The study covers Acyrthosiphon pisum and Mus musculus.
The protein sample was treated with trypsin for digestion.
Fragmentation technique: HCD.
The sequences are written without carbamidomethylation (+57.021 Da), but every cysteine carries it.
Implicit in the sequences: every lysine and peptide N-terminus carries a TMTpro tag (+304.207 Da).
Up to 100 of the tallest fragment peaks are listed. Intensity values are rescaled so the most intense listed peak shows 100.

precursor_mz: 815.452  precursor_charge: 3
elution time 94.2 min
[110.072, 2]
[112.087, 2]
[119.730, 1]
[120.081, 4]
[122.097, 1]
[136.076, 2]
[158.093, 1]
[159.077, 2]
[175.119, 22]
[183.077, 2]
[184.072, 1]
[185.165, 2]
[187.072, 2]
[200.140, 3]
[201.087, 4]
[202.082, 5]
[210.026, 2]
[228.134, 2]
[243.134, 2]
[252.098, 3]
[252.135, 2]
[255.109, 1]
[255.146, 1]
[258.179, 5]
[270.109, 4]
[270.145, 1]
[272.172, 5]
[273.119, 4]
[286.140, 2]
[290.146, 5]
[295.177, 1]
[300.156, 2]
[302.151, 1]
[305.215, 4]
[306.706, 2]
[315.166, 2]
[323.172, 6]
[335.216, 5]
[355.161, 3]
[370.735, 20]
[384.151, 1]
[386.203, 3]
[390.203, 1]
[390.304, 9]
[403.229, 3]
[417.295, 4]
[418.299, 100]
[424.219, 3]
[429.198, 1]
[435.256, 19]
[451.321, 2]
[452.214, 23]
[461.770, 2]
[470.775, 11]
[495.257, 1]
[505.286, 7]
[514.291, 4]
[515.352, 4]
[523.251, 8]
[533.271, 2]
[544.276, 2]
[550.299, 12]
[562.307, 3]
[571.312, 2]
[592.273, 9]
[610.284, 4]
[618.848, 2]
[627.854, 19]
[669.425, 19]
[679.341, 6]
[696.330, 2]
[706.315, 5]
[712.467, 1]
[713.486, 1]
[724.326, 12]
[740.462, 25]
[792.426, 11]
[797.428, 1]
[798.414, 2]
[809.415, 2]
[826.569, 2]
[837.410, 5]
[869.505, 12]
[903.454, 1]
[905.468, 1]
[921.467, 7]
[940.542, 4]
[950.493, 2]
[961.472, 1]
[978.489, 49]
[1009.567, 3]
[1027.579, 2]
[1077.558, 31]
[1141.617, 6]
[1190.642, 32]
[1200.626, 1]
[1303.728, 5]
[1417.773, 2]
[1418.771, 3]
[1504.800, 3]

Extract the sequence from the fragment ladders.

The precursor's neutral mass is 2443.334 Da, given m/z 815.452 and charge 3+.

y ladder as read from the C-terminus, with water plus a proton (19.018) as the base:
y1 175.119: +156.101 = R
y2 290.146: +115.027 = D
y3 403.229: +113.083 = L/I
y4 550.299: +147.070 = F
y5 679.341: +129.042 = E
y6 792.426: +113.085 = L/I
y7 921.467: +129.041 = E
y8 978.489: +57.022 = G
y9 1077.558: +99.069 = V
y10 1190.642: +113.084 = L/I
y11 1303.728: +113.086 = L/I
y12 1417.773: +114.045 = N
y13 1504.800: +87.027 = S
From the last y ion to the whole peptide (MH+): 939.54 = an unresolved gap

Start at 1.007 (a proton) and follow the b series from the N-terminus:
b1 418.299: +417.292 = L/I with the terminal +304.21
b2 515.352: +97.053 = P
b4 669.425: +154.073 = maybe G + P; order not shown
b5 740.462: +71.037 = A
b6 869.505: +129.043 = E
b7 940.542: +71.037 = A
b8 1027.579: +87.037 = S
b9 1141.617: +114.038 = N

That gives LP{154.073}AEASNLLVGELEFLDR; these steps do not settle the rest. Each L may be isoleucine.

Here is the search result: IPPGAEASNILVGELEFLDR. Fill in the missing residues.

154.073 Da is PG, whose residues add up to 154.074.
The whole peptide comes to 2443.328 Da, against 2443.334 measured.

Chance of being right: 0.99
Assignments: [(112.09, "R-17 immonium"), (120.08, "F immonium"), (158.09, "y1-17"), (159.08, "internal AS"), (175.12, "y1"), (183.08, "internal AE-18"), (184.07, "internal SN-18"), (187.07, "internal GE"), (200.14, "internal NI-28"), (201.09, "internal AE"), (202.08, "internal SN"), (228.13, "internal NI"), (243.13, "internal EL"), (252.14, "internal PPG"), (273.12, "y2-17"), (286.14, "internal VGE"), (290.15, "y2"), (300.16, "internal GEL"), (305.22, "tag ion"), (315.17, "internal SNI"), (323.17, "internal PPGA"), (355.16, "internal PGAE"), (386.20, "y3-17"), (390.20, "internal LEF"), (390.30, "a1"), (403.23, "y3"), (418.30, "b1"), (429.20, "internal GELE"), (452.21, "internal PPGAE"), (515.35, "b2"), (523.25, "internal PPGAEA"), (533.27, "y4-17"), (550.30, "y4"), (669.43, "b4"), (679.34, "y5"), (712.47, "a5"), (740.46, "b5"), (792.43, "y6"), (869.51, "b6"), (903.45, "y7-18"), (921.47, "y7"), (940.54, "b7"), (978.49, "y8"), (1009.57, "b8-18"), (1027.58, "b8"), (1077.56, "y9"), (1141.62, "b9"), (1190.64, "y10"), (1303.73, "y11"), (1417.77, "y12"), (1418.77, "y12 M+1"), (1504.80, "y13")]